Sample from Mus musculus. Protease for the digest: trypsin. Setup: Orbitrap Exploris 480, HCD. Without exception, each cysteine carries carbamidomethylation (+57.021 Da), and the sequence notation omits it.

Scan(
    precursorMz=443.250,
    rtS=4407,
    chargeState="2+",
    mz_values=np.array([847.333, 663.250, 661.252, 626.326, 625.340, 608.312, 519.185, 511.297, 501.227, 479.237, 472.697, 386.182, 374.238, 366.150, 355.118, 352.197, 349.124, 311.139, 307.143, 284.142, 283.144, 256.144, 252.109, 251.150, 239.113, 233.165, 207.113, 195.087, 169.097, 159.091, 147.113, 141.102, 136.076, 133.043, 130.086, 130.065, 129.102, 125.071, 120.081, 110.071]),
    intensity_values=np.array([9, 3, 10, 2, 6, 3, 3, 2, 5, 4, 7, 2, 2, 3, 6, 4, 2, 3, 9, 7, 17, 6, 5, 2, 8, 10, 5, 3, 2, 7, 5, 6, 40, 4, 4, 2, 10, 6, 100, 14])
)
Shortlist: {"HINIFNK": "80%", "something else": "20%"}
Precursor neutral mass: 884.485 Da
Peaks accounted for: y1 147.113, b2 251.150, b5 625.340, y1-H2O 129.102, y1-NH3 130.086, b5-NH3 608.312, imm. H 110.071, imm. F 120.081